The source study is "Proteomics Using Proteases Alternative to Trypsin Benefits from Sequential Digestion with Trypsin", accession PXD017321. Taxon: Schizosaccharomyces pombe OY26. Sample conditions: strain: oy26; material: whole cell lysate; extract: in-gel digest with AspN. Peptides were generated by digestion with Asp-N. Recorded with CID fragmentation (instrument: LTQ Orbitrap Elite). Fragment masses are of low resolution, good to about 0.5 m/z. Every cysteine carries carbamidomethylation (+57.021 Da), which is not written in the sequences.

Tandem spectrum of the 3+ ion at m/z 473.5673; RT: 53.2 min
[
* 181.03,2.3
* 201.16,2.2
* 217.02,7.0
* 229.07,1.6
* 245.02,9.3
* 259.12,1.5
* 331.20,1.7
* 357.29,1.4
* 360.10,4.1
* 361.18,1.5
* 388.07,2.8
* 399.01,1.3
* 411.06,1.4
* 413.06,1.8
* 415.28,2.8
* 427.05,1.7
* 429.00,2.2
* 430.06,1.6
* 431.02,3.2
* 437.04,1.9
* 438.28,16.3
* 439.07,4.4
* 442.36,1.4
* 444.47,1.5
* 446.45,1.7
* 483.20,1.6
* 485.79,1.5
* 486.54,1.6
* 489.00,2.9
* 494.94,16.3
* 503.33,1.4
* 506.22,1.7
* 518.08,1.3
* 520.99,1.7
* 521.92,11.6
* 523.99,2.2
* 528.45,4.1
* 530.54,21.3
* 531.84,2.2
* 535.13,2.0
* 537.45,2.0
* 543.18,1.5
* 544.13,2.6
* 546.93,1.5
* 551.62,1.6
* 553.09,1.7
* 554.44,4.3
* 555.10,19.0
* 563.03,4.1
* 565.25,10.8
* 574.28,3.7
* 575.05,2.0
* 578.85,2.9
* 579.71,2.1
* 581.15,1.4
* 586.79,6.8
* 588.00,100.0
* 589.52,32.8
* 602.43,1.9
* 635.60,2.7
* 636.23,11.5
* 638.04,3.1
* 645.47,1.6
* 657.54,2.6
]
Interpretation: DEDALTLERNSR
Assignment confidence: 0.99
Formula: C56H95N19O24 | Calculated mass: 1417.6797 Da | Bonds covered: 4 of 11 | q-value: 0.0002 | Protein: Probable cystathionine gamma-synthase (SPBC15D4.09c, O74314) | Position in protein: 466-477 | Measured neutral mass: 1417.680 Da
Peaks accounted for:
mz,ion
217.02,a2
245.02,b2
360.10,b3
361.18,b3 iso1
431.02,b4
438.28,y7++
494.94,y8++
530.54,y9++
544.13,b5
588.00,y10++